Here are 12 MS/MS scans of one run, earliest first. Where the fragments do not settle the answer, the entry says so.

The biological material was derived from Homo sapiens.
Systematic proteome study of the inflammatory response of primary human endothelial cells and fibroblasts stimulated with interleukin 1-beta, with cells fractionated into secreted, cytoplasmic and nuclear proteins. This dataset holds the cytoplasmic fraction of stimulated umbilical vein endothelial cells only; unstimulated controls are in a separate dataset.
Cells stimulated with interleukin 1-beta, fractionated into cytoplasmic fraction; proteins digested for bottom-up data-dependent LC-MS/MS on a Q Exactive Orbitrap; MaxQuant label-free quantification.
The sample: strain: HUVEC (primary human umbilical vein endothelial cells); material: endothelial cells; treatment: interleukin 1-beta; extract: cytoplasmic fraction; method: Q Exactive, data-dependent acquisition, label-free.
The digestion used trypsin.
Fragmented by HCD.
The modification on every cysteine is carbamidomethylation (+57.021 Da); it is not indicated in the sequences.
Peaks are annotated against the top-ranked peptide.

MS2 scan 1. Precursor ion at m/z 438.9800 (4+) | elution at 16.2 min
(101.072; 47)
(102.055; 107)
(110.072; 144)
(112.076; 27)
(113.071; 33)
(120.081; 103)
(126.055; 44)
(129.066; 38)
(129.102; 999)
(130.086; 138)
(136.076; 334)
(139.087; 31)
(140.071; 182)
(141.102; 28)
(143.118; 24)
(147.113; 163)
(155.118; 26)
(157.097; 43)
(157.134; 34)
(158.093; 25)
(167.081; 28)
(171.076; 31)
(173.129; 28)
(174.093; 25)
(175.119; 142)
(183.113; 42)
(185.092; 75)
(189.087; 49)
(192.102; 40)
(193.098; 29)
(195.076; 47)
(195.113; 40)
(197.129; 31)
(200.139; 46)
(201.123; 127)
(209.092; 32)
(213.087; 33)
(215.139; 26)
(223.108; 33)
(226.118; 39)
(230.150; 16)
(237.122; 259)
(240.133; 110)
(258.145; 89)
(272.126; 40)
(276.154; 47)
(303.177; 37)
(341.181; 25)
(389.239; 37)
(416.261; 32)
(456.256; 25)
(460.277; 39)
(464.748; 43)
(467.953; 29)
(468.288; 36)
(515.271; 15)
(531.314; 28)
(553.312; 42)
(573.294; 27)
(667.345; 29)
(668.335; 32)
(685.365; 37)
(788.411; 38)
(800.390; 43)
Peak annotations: 147.11 [y1]; 276.15 [y2]; 389.24 [y3]; 460.28 [y4]; 531.31 [y5]; 788.41 [y7]; 129.10 [y1-H2O]; 130.09 [y1-NH3]; 258.15 [y2-H2O]; 237.12 [a2]; 101.07 [immonium Q]; 102.06 [immonium E]; 136.08 [immonium Y]
Interpretation: TYSEKLDKEQAALEK (90%)
Explained intensity: 50%
Backbone bonds with an ion: 6 of 14
Organism: Homo sapiens

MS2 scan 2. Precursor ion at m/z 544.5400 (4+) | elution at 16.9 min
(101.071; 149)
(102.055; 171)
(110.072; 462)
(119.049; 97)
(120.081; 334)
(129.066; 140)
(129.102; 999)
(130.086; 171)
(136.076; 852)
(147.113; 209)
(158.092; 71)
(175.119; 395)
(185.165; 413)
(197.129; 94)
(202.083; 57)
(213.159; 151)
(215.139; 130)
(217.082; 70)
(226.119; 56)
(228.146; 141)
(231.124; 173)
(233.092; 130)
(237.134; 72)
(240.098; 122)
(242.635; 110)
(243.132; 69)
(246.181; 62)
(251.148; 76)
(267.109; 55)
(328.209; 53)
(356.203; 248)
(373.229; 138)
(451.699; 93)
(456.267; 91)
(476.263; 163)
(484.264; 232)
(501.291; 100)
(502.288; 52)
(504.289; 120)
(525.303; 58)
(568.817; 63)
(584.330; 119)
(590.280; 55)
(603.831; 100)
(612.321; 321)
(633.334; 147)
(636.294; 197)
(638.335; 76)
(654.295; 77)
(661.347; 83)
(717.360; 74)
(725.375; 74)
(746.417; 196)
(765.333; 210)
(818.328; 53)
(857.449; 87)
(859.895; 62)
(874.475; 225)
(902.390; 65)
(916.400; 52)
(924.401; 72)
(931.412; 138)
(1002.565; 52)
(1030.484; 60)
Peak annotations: 175.12 [y1]; 504.29 [y4]; 633.33 [y5]; 746.42 [y6]; 874.48 [y7]; 1002.57 [y8]; 603.83 [y10++]; 661.35 [y11++]; 228.15 [b2]; 356.20 [b3]; 484.26 [b4]; 242.64 [b4++]; 612.32 [b5]; 158.09 [y1-NH3]; 857.45 [y7-NH3]; 717.36 [y12-NH3++]; 328.21 [a3]; 456.27 [a4]; 584.33 [a5]; 101.07 [immonium Q]; 102.06 [immonium E]; 120.08 [immonium F]
Interpretation: RAQQQLEN(deam)GFKQLENSKR (80%) or RAQQQLENGFKQLENSKR with an M+1 precursor (20%)
Organism: Homo sapiens

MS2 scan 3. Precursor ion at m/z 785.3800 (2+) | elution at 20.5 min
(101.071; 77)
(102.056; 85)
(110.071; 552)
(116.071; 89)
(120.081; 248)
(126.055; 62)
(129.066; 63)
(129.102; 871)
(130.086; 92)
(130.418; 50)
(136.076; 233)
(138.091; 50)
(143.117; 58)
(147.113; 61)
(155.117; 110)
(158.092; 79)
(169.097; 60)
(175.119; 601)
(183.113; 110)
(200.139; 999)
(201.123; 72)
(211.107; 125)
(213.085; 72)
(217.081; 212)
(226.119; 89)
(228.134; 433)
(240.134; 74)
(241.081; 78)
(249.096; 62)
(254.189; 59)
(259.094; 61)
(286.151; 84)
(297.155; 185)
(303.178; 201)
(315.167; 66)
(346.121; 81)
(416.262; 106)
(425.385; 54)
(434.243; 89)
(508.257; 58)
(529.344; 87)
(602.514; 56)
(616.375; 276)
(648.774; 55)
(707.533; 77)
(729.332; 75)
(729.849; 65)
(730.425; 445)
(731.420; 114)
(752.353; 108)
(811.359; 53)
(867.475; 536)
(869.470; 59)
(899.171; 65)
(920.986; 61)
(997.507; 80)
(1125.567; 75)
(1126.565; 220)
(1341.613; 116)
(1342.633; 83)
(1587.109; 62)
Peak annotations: 175.12 [y1]; 303.18 [y2]; 416.26 [y3]; 529.34 [y4]; 616.38 [y5]; 997.51 [y8]; 1342.63 [y11]; 228.13 [b2]; 315.17 [b3]; 158.09 [y1-NH3]; 286.15 [y2-NH3]; 211.11 [b2-NH3]; 297.16 [b3-H2O]; 200.14 [a2]; 183.11 [internal LS-H2O]; 201.12 [internal LS]; 217.08 [internal SE]; 241.08 [internal EE-H2O]; 259.09 [internal EE]; 101.07 [immonium Q]; 102.06 [immonium E]; 110.07 [immonium H]
Interpretation: NLSEEEHN(deam)SIIQR (55%) or NLSEEEHNSIIQR with an M+1 precursor (45%)
Organism: Homo sapiens

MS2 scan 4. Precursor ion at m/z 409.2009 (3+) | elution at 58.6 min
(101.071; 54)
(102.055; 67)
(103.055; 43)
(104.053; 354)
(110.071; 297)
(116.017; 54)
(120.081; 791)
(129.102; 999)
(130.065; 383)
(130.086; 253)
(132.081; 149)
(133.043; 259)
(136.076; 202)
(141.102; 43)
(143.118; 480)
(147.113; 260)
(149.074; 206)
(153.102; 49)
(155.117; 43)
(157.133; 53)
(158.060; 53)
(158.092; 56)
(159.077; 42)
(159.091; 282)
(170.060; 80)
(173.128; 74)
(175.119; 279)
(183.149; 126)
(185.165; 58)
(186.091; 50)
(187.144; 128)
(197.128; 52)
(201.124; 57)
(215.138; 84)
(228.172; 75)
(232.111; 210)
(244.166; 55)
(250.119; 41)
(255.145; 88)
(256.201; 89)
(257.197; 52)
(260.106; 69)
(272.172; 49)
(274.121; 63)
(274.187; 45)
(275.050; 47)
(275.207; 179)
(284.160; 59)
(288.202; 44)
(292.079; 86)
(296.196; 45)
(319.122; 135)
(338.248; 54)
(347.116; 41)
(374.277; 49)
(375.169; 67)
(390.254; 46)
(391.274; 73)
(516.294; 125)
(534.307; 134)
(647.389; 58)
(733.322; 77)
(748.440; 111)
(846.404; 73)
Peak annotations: 147.11 [y1]; 275.21 [y2]; 374.28 [y3]; 534.31 [y4]; 647.39 [y5]; 748.44 [y6]; 292.08 [b2]; 129.10 [y1-H2O]; 130.09 [y1-NH3]; 257.20 [y2-H2O]; 516.29 [y4-H2O]; 375.17 [internal TLC]; 104.05 [immonium M]; 133.04 [immonium C(cam)]; 159.09 [immonium W]
Interpretation: MCWTLCVKK (99%)
Explained intensity: 37%
Backbone bonds with an ion: 7 of 8
Organism: Homo sapiens

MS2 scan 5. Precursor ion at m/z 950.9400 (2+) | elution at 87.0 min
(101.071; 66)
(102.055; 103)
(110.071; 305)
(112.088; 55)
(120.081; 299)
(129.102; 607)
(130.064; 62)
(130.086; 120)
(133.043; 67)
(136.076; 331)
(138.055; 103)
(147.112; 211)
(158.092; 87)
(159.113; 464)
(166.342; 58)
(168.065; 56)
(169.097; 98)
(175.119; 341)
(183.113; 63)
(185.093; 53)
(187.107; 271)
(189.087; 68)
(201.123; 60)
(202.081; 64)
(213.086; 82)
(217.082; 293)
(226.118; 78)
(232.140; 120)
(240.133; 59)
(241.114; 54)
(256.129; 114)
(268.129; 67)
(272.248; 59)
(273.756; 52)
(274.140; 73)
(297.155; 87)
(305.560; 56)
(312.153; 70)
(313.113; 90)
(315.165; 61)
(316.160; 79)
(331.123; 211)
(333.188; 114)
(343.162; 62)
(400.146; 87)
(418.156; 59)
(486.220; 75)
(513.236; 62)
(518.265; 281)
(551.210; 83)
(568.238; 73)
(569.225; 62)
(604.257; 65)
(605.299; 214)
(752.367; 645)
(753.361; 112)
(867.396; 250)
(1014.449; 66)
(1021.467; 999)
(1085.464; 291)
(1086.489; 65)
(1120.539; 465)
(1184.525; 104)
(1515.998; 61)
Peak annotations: 175.12 [y1]; 232.14 [y2]; 333.19 [y3]; 518.27 [y5]; 605.30 [y6]; 752.37 [y7]; 867.40 [y8]; 1085.46 [y10]; 1184.53 [y11]; 187.11 [b2]; 274.14 [b3]; 604.26 [b6]; 158.09 [y1-NH3]; 316.16 [y3-NH3]; 1021.47 [y10-CH4SO]; 1120.54 [y11-CH4SO]; 169.10 [b2-H2O]; 256.13 [b3-H2O]; 159.11 [a2]; 297.16 [internal NSL-H2O]; 313.11 [internal SEN-H2O]; 315.17 [internal NSL]; 331.12 [internal SEN]; 418.16 [internal SENS]; 101.07 [immonium Q]; 102.06 [immonium E]; 112.09 [immonium R-NH3]; 120.08 [immonium F]
Interpretation: SVSENSLVAM(ox)DFSGQTGR (99%)
Explained intensity: 61%
Backbone bonds with an ion: 12 of 17
Organism: Homo sapiens

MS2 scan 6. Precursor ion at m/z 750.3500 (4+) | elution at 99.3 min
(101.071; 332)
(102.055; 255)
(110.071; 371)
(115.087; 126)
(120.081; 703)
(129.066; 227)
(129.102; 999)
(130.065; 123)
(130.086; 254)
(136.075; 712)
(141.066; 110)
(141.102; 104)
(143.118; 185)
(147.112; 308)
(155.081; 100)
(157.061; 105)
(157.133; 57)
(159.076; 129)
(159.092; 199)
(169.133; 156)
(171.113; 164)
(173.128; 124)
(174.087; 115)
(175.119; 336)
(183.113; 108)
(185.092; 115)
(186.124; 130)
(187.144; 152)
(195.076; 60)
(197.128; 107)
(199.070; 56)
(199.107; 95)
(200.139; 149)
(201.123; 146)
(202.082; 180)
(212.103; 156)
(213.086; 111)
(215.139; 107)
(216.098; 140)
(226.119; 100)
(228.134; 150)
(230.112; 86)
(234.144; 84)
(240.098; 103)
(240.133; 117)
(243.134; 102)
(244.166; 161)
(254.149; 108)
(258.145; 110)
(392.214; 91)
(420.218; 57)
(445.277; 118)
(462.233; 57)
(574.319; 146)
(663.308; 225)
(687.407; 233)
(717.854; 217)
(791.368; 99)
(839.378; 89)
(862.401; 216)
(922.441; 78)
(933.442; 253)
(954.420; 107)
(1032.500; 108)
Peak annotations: 147.11 [y1]; 462.23 [y3]; 663.31 [y5]; 791.37 [y6]; 862.40 [y7]; 933.44 [y8]; 1032.50 [y9]; 202.08 [b2]; 129.10 [y1-H2O]; 130.09 [y1-NH3]; 258.15 [y2-H2O]; 174.09 [a2]; 101.07 [immonium Q]; 102.06 [immonium E]; 136.08 [immonium Y]; 159.09 [immonium W]
Interpretation: NSQDDYDEERKTNLSAVVAAQSNWEK with an M+1 precursor (50%) or NSQDDYDEERKTN(deam)LSAVVAAQSNWEK (30%) or NSQ(deam)DDYDEERKTNLSAVVAAQSNWEK (10%)
Organism: Homo sapiens

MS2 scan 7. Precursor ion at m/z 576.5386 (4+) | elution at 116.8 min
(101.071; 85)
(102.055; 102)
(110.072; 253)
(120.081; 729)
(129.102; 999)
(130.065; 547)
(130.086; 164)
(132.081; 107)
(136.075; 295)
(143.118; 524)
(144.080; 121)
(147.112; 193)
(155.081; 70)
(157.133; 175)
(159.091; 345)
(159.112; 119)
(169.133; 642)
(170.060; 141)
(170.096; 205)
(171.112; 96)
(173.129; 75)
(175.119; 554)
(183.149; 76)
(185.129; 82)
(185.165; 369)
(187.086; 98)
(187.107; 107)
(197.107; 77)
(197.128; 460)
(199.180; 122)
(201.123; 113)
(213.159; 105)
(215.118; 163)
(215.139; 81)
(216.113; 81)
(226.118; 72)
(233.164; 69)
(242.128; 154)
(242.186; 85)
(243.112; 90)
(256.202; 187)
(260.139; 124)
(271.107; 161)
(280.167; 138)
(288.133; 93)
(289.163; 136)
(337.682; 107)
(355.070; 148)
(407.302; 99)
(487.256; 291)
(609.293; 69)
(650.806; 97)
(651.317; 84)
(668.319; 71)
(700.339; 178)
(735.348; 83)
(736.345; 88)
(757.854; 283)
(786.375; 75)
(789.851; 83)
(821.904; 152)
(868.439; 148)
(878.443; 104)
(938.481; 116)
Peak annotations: 175.12 [y1]; 280.17 [y4++]; 337.68 [y5++]; 487.26 [y8++]; 609.29 [y10++]; 789.85 [y13++]; 288.13 [b2]; 786.38 [y6-NH3]; 757.85 [y13-CH4SO++]; 260.14 [a2]; 102.06 [immonium E]; 159.09 [immonium W]
Interpretation: WTPVIKDVM(ox)EDAVEDRLDR (90%)
Explained intensity: 19%
Backbone bonds with an ion: 7 of 18
Organism: Homo sapiens

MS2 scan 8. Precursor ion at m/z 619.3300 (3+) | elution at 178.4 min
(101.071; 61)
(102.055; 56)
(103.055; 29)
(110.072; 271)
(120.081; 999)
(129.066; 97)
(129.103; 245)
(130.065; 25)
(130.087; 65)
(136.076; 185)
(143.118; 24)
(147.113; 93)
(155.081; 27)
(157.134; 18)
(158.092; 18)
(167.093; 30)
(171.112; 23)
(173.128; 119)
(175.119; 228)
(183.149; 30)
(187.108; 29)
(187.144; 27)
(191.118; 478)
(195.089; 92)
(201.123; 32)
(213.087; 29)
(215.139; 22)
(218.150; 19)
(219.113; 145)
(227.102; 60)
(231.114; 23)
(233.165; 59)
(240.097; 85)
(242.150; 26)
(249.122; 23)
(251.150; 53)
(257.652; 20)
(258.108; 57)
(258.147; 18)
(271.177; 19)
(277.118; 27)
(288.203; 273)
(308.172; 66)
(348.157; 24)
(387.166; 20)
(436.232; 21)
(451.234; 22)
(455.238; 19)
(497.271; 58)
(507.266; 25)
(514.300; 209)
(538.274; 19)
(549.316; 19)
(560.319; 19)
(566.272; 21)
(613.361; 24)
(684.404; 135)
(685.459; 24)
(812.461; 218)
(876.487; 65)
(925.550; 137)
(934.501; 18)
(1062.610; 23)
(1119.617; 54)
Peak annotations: 175.12 [y1]; 288.20 [y2]; 514.30 [y4]; 257.65 [y4++]; 613.36 [y5]; 684.40 [y6]; 812.46 [y7]; 925.55 [y8]; 1062.61 [y9]; 1119.62 [y10]; 560.32 [y10++]; 219.11 [b2]; 348.16 [b3]; 158.09 [y1-NH3]; 271.18 [y2-NH3]; 497.27 [y4-NH3]; 191.12 [a2]; 143.12 [internal LG-CO]; 167.09 [internal GH-CO]; 171.11 [internal LG]; 195.09 [internal GH]; 227.10 [internal PE]; 242.15 [internal LQ]; 249.12 [internal FE-CO]; 251.15 [internal HL]; 277.12 [internal FE]; 308.17 [internal LGH]; 436.23 [internal GHLQ]; 455.24 [internal FLGH]; 101.07 [immonium Q]; 102.06 [immonium E]; 110.07 [immonium H]; 120.08 [immonium F]
Interpretation: AFEQ(deam)FLGHLQAVPELR (80%) or AFEQFLGHLQAVPELR with an M+1 precursor (20%)
Organism: Homo sapiens

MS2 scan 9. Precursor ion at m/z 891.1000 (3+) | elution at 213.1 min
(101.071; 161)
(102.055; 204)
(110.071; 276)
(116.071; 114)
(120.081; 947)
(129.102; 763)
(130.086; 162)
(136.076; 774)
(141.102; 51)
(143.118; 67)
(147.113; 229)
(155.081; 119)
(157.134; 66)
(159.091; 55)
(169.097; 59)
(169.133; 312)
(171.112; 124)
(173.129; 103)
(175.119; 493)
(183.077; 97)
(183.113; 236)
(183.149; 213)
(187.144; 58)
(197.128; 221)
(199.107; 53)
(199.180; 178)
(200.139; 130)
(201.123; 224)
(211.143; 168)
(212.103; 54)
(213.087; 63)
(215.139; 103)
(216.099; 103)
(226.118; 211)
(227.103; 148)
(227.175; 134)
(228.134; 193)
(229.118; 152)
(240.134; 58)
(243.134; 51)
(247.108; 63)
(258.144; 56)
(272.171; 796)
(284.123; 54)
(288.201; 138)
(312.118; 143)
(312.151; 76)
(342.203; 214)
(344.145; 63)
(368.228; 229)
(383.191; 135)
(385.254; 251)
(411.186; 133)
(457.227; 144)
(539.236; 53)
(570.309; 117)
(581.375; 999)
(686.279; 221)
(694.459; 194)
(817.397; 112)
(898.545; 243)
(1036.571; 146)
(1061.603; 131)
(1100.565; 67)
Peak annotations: 175.12 [y1]; 288.20 [y2]; 385.25 [y3]; 581.38 [y5]; 694.46 [y6]; 898.55 [y8]; 1061.60 [y9]; 368.23 [y3-NH3]; 183.08 [b2-H2O]; 312.12 [b3-H2O]; 411.19 [b4-H2O]; 102.06 [a1]; 101.07 [immonium Q]; 120.08 [immonium F]; 136.08 [immonium Y]
Interpretation: Q(deam)AEVQMYVCNKEEYGFLPVPLR (60%) or QAEVQMYVCN(deam)KEEYGFLPVPLR (20%) or QAEVQ(deam)MYVCNKEEYGFLPVPLR (10%)
Organism: Homo sapiens

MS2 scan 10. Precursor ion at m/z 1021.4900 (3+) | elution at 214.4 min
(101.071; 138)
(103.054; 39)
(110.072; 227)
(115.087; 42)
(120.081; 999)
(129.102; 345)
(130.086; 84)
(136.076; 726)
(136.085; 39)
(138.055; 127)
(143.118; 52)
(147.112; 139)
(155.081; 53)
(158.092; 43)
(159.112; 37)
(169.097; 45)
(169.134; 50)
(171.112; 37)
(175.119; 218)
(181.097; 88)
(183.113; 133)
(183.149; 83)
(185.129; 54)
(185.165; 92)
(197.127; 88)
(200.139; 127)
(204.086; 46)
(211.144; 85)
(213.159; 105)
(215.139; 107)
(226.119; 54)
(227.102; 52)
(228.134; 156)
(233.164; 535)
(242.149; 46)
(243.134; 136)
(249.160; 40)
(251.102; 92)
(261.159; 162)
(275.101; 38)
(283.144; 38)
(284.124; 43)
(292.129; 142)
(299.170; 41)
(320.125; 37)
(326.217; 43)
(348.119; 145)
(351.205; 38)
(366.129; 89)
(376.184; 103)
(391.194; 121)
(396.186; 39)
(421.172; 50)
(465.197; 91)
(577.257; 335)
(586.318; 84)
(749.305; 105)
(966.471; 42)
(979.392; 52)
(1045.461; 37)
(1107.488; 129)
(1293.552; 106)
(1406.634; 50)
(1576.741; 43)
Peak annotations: 175.12 [y1]; 391.19 [y3]; 577.26 [y5]; 749.31 [y7]; 979.39 [y9]; 1107.49 [y10]; 1293.55 [y12]; 1406.63 [y13]; 1576.74 [y15]; 966.47 [y18++]; 261.16 [b2]; 376.18 [b3]; 158.09 [y1-NH3]; 233.16 [a2]; 143.12 [internal GL-CO]; 171.11 [internal GL]; 185.13 [internal LA]; 185.17 [internal VL-CO]; 200.14 [internal QV-CO]; 213.16 [internal VL]; 215.14 [internal LE-CO]; 228.13 [internal QV]; 243.13 [internal LE]; 251.10 [internal SY]; 292.13 [internal YQ]; 299.17 [internal QGL]; 348.12 [internal DSY-H2O]; 366.13 [internal DSY]; 421.17 [internal EYQ]; 465.20 [internal DSYV]; 101.07 [immonium Q]; 120.08 [immonium F]; 136.08 [immonium Y]
Interpretation: FIDSYVLEYQVQGLLADKTEGDGESER with an M+1 precursor (70%) or FIDSYVLEYQ(deam)VQGLLADKTEGDGESER (10%) or FIDSYVLEYQVQ(deam)GLLADKTEGDGESER (10%)
Organism: Homo sapiens

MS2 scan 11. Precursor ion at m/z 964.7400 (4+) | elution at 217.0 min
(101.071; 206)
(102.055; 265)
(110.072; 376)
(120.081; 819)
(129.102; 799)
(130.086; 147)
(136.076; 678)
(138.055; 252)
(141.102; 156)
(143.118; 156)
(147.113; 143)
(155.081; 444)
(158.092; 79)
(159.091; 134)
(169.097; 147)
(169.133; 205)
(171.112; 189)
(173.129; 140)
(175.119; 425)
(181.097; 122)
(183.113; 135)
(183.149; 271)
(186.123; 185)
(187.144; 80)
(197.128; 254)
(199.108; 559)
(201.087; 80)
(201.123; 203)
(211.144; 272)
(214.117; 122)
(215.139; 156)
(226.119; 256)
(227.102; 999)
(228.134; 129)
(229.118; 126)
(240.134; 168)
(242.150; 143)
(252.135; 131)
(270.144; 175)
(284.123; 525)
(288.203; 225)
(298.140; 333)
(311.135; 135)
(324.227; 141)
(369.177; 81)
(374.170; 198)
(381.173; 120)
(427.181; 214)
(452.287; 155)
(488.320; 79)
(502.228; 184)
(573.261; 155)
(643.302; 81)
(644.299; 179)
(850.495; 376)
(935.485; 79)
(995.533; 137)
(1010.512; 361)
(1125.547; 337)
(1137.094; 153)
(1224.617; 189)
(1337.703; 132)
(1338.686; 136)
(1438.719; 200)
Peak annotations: 175.12 [y1]; 288.20 [y2]; 488.32 [y4]; 850.50 [y8]; 1125.55 [y10]; 1224.62 [y11]; 1337.70 [y12]; 158.09 [y1-NH3]; 270.14 [b3-H2O]; 240.13 [internal AAP]; 284.12 [internal EPG]; 298.14 [internal APE]; 324.23 [internal PLL]; 369.18 [internal AAPE]; 374.17 [internal PEF]; 427.18 [internal PEAE]; 452.29 [internal PLLQ]; 502.23 [internal PEFQ]; 101.07 [immonium Q]; 102.06 [immonium E]; 110.07 [immonium H]; 120.08 [immonium F]
Interpretation: SSLPEFQAAPEAEPEPGEPLLQVTLVDCPGHASLIR with an M+1 precursor (80%) or SSLPEFQAAPEAEPEPGEPLLQ(deam)VTLVDCPGHASLIR (10%)
Organism: Homo sapiens

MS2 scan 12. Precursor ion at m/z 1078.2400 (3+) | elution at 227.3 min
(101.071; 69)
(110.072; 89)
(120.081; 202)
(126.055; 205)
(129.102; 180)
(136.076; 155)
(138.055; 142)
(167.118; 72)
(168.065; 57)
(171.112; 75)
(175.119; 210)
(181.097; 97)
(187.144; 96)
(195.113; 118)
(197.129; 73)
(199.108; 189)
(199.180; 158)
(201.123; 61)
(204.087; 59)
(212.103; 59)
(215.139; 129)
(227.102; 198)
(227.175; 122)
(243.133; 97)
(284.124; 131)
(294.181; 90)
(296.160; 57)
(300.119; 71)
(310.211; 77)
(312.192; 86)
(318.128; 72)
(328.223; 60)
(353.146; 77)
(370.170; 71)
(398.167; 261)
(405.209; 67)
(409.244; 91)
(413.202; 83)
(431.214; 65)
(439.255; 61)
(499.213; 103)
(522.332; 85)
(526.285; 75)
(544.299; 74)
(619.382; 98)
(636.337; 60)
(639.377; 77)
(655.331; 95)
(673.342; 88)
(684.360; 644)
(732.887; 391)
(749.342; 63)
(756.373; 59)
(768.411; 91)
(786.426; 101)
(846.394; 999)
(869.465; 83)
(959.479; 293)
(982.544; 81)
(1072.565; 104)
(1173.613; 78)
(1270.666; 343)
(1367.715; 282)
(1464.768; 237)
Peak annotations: 175.12 [y1]; 405.21 [y3]; 749.34 [y6]; 846.39 [y7]; 959.48 [y8]; 1072.57 [y9]; 1173.61 [y10]; 1270.67 [y11]; 1367.72 [y12]; 684.36 [y12++]; 1464.77 [y13]; 732.89 [y13++]; 227.18 [b2]; 328.22 [b3]; 544.30 [b5]; 786.43 [b7]; 310.21 [b3-H2O]; 526.29 [b5-H2O]; 639.38 [b6-H2O]; 768.41 [b7-H2O]; 982.54 [b9-H2O]; 199.18 [a2]; 167.12 [internal PP-CO]; 171.11 [internal LG]; 181.10 [internal TP-H2O]; 187.14 [internal LT-CO]; 195.11 [internal PP]; 197.13 [internal LT-H2O]; 199.11 [internal TP]; 201.12 [internal VT]; 212.10 [internal NP]; 215.14 [internal LT]; 227.10 [internal PE]; 243.13 [internal LE]; 284.12 [internal PEG]; 294.18 [internal PTL-H2O]; 296.16 [internal PPT]; 300.12 [internal TDT-H2O]; 312.19 [internal PTL]; 318.13 [internal TDT]; 398.17 [internal PEGN]; 409.24 [internal PPTL]; 431.21 [internal LTDT]; 522.33 [internal PPTLL]; 619.38 [internal PPPTLL]; 101.07 [immonium Q]
Interpretation: LLTDTLELTLGVTPEGNPPPTLLPSQETER with an M+1 precursor (90%)
Explained intensity: 79%
Backbone bonds with an ion: 14 of 29
Organism: Homo sapiens